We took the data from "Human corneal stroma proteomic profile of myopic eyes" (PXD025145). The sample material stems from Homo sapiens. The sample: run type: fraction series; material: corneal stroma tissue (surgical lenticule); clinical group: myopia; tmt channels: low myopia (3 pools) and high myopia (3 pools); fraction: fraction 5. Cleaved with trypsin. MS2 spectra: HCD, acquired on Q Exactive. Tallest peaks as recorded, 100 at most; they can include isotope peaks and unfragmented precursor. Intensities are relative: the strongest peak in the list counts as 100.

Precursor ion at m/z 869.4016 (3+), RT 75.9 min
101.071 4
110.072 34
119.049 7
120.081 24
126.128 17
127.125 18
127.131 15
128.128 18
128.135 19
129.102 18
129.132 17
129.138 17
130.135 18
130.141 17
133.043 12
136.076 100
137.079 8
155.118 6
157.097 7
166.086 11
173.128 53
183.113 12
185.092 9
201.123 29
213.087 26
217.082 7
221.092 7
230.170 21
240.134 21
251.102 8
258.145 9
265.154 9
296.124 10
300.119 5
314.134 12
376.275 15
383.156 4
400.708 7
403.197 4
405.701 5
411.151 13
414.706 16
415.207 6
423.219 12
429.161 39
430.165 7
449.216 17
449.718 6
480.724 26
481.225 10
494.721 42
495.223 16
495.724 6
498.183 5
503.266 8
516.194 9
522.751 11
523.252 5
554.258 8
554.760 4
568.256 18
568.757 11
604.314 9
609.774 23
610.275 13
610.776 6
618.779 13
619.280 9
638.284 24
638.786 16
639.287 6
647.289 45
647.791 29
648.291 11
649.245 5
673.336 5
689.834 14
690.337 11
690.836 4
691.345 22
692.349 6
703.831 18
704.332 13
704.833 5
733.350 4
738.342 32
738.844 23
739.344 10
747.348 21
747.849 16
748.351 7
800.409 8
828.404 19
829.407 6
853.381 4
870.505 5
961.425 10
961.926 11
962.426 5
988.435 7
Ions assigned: 110.07 is immonium H, 120.08 is immonium F, 126.13 is reporter, 127.13 is reporter, 127.13 is reporter, 128.13 is reporter, 128.14 is reporter, 129.10 is GV-28 internal, 129.13 is reporter, 129.14 is reporter, 130.14 is reporter, 130.14 is reporter, 133.04 is immonium C(cam), 136.08 is immonium Y, 137.08 is immonium Y 13C, 157.10 is GV internal, 166.09 is y1, 173.13 is LS-28 internal, 183.11 is LS-18 internal, 185.09 is SP internal, 201.12 is LS internal, 213.09 is PD internal, 217.08 is SE internal, 221.09 is YG internal, 230.17 is intact tag, 240.13 is GLS-18 internal, 258.15 is GLS internal, 265.15 is y2, 296.12 is PDT-18 internal, 300.12 is SPD internal, 314.13 is PDT internal, 405.70 is b6-18^2, 414.71 is b6^2, 415.21 is b6^2 13C, 429.16 is PDTD internal, 430.17 is PDTD internal 13C, 494.72 is b7^2, 495.22 is b7^2 13C, 495.72 is b7^2 13C2, 503.27 is b3, 568.26 is b8^2, 568.76 is b8^2 13C, 604.31 is b4, 609.77 is b9-18^2, 610.28 is b9-18^2 13C, 610.78 is b9-18^2 13C2, 618.78 is b9^2, 619.28 is b9^2 13C, 638.28 is b10-18^2, 638.79 is b10-18^2 13C, 639.29 is b10-18^2 13C2, 647.29 is b10^2, 647.79 is b10^2 13C, 648.29 is b10^2 13C2, 649.25 is PDTDYG internal, 673.34 is b5-18, 691.35 is b5, 692.35 is b5 13C, 703.83 is b11^2, 704.33 is b11^2 13C, 704.83 is b11^2 13C2, 738.34 is b12-18^2, 738.84 is b12-18^2 13C, 739.34 is b12-18^2 13C2, 747.35 is b12^2, 747.85 is b12^2 13C, 748.35 is b12^2 13C2, 800.41 is a6, 828.40 is b6, 829.41 is b6 13C, 853.38 is b14^2, 961.43 is b16^2, 961.93 is b16^2 13C, 962.43 is b16^2 13C2, 988.44 is b7
Likeliest peptide: [+229.1629]-GSETSHC[+57.0215]FTGLSPDTDYGVTVF
How sure: almost certain
Molecular formula: C111[13C]4H169N26[15N]O40S
Mass error: -0.6 ppm
Share of listed intensity explained: 85%
Measured neutral mass: 2605.183 Da